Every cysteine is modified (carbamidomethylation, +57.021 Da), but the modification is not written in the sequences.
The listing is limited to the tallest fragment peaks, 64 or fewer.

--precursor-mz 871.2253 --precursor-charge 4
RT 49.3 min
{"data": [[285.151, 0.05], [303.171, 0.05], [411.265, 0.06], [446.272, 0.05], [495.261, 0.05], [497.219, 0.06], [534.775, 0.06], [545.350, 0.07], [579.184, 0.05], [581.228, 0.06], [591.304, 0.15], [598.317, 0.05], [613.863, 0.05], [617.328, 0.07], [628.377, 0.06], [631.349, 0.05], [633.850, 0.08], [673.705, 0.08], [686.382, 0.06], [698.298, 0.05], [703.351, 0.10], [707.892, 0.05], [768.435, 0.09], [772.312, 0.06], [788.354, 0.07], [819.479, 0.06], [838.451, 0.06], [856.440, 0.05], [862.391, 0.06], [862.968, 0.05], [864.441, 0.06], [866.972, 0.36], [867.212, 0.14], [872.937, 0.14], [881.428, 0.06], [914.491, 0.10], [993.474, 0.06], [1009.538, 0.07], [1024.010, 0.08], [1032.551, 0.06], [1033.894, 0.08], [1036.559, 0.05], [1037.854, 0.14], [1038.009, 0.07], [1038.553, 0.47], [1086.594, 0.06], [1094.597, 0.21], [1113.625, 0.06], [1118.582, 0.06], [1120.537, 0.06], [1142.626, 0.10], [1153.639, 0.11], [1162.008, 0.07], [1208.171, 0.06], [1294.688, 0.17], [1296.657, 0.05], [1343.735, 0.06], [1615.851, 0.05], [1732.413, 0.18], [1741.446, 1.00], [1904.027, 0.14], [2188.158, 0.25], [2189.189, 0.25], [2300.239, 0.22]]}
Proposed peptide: ELKEEINPDIILGNTYHLYLRPQTEILEK, 90%
Modifications: none
Monoisotopic mass: 3480.8504 Da
Mass error: +6.2 ppm
From protein: Queuine tRNA-ribosyltransferase (tgt, A5FNZ0)
Observed mass: 3480.872 Da
Fragment ions:
b10²⁺	591.304
y10²⁺	613.863
y11-H2O²⁺	686.382
b7	856.440
y16²⁺	1009.538
y18²⁺	1094.597
y9	1113.625
y19-NH3²⁺	1142.626
b11	1294.688
y15	1904.027
y18	2188.158

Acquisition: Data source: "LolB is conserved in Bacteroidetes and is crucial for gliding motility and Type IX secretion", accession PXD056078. In terms of species, the sample is from Flavobacterium johnsoniae. Enzyme used for proteolysis: trypsin. What were the spectra measured on? timsTOF Pro.